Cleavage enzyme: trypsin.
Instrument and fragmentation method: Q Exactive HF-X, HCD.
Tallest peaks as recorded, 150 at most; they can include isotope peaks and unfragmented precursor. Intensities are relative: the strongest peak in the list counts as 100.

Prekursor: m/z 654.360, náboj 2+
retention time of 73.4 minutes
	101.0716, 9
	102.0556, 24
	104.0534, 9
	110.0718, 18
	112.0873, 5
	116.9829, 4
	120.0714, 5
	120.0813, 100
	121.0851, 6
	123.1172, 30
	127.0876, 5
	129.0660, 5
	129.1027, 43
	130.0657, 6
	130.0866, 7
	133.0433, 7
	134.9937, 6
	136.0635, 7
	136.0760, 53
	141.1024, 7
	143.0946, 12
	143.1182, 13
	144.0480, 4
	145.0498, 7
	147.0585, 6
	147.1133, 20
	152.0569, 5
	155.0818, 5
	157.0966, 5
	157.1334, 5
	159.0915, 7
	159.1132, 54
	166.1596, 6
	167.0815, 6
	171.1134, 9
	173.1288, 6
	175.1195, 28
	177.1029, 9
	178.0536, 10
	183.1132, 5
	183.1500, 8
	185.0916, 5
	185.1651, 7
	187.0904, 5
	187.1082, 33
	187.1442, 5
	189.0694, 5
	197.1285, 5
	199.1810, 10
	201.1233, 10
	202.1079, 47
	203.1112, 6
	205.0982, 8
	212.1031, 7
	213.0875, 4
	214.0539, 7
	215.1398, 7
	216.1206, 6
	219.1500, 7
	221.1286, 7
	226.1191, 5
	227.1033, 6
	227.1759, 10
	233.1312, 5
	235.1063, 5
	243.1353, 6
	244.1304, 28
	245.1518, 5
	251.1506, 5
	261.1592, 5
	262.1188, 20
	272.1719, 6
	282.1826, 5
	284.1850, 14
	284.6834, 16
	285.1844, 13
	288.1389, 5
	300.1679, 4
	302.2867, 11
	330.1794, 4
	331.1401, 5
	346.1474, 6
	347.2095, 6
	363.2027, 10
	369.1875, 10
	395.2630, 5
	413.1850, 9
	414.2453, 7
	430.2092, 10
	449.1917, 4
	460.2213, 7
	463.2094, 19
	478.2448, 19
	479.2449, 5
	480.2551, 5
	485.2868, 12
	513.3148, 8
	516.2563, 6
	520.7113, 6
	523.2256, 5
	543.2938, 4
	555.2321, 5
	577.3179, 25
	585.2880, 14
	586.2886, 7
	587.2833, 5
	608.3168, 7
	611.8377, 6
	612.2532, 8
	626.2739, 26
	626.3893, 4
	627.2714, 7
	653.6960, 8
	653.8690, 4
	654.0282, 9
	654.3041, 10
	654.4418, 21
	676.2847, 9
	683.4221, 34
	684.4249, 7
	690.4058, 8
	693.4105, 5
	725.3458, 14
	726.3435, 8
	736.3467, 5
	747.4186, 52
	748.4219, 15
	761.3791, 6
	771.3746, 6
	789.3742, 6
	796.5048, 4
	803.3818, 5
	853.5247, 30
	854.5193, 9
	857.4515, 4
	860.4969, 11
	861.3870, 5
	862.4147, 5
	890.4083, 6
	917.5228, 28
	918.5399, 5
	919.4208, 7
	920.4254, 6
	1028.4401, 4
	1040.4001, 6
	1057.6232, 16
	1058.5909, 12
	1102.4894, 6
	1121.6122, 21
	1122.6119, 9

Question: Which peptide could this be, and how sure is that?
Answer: SVGFGLGLVGM[+15.9949]VR
ID confidence: 99%

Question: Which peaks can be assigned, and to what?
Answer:
* 104.0534 = imm. M
* 112.0873 = imm. R-NH3
* 120.0813 = imm. F
* 121.0851 = imm. F 13C
* 159.1132 = a2
* 175.1195 = y1
* 187.1082 = b2
* 226.1191 = b3-H2O
* 244.1304 = b3
* 262.1188 = int. GFG
* 414.2453 = y4-CH4SO
* 430.2092 = b5-H2O
* 478.2448 = y4
* 479.2449 = y4 13C
* 513.3148 = y5-CH4SO
* 543.2938 = b6-H2O
* 577.3179 = y5
* 683.4221 = y7-CH4SO
* 684.4249 = y7-CH4SO 13C
* 690.4058 = y6
* 747.4186 = y7
* 748.4219 = y7 13C
* 796.5048 = y8-CH4SO
* 853.5247 = y9-CH4SO
* 860.4969 = y8
* 917.5228 = y9
* 1057.6232 = y11-CH4SO
* 1121.6122 = y11
* 1122.6119 = y11 13C

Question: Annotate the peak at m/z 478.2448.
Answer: m/z 478.2448: y4, the last 4 residues (GMVR), charge 1+.

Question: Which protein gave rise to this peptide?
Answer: RHD3a, RHD3/Sey1 family GTPase involved in the ER-to-Golgi traffic (RHD3a, D8LTX2), residues 521 to 533.

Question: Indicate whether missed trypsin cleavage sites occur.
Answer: Missed cleavages: none.

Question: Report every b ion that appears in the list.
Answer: b2 and b3.